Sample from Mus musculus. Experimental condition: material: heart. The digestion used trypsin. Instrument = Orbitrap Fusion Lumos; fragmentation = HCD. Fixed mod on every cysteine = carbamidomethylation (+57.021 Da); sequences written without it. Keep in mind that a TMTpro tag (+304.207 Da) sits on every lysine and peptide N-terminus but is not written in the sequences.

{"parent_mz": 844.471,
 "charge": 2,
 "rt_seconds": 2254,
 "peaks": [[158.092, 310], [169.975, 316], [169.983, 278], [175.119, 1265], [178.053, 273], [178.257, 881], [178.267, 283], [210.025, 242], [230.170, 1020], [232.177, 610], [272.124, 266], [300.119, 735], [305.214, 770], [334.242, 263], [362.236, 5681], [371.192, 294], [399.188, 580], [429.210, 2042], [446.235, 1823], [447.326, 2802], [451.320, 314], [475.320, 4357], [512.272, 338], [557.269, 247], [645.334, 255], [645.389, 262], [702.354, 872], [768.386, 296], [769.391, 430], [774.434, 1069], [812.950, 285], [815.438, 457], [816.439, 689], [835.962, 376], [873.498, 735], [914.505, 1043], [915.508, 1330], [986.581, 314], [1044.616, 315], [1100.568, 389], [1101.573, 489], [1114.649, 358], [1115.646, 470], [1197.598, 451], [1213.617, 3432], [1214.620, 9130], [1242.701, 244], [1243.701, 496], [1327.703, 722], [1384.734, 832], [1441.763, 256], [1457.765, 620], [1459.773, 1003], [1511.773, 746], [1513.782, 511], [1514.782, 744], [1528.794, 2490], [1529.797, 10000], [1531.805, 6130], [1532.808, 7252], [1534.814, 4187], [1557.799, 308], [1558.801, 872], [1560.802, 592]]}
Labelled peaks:
175.119: y1 +R
446.235: y4 +P[+15.9949]GT
645.334: y6 +AQ
702.354: y7 +G
815.438: y8 +L
914.505: y9 +V
1100.568: y11 +GE
1213.617: y12 +P[+15.9949]
362.236: b1 +G
475.320: b2 +I
645.389: b4 +P[+15.9949]G
774.434: b5 +E
873.498: b6 +V
986.581: b7 +L
1114.649: b9 +GA
1242.701: b10 +Q
158.092: y1-NH3
429.210: y4-NH3
557.269: y5-NH3
334.242: a1
447.326: a2
835.962: p-NH3^2
272.124: int. P[+15.9949]GT
300.119: int. P[+15.9949]GE
399.188: int. P[+15.9949]GEV
512.272: int. P[+15.9949]GEVL
305.214: intact tag
1101.573: y11+i
1115.646: b9+i
Candidate: GIP[+15.9949]GEVLGAQP[+15.9949]GTR (0.75); else other (0.25)